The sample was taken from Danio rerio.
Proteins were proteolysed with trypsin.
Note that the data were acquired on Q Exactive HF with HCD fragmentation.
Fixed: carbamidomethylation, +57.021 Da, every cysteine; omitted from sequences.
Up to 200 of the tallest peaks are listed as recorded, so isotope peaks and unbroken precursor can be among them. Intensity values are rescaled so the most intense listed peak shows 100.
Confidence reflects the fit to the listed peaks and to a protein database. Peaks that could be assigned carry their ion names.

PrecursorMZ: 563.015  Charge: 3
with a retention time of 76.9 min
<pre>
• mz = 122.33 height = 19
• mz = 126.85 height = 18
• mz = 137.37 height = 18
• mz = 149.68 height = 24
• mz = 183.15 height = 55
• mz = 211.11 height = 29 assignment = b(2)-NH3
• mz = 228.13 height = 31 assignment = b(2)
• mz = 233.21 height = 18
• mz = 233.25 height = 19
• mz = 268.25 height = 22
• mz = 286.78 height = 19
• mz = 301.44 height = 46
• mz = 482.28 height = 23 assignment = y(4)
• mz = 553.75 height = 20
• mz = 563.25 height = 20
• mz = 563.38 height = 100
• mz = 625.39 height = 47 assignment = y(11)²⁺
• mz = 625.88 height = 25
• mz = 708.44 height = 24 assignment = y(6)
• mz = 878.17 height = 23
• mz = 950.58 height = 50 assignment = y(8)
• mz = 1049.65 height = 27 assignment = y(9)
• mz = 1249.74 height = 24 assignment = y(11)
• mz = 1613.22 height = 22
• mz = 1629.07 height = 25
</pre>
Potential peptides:
  INPLSLVEIILHVAR (90%)
Mods: none
Elemental formula: C78H135N21O20
Bond coverage: 6 of 14
Organism: Danio rerio